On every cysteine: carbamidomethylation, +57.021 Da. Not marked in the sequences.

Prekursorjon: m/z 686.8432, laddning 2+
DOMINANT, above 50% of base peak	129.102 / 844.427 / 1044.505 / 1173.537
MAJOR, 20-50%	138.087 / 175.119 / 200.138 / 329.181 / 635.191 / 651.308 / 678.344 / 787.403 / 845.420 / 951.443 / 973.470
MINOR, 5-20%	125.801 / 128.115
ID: AKEAEGGAATAGPSR
Assignment confidence: 90%
Close rivals: nothing close
Mods: none; Chemical formula: C55H93N19O22; Calculated monoisotopic mass: 1371.6743 Da; Precursor error: -1.8 ppm; Bonds covered: 6 of 14; Observed mass: 1371.672 Da; Residues the ladder does not order: A1-K2, G7-S14
Ion assignments:
  175.12 y1
  200.14 b2
  329.18 b3
  787.40 y9
  844.43 y10
  973.47 y11
  1044.51 y12
  1173.54 y13

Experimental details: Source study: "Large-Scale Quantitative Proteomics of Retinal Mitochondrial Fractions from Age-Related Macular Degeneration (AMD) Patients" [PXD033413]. Sample source (organism): Homo sapiens. Protein cleavage by trypsin. MS used: Orbitrap Fusion Lumos.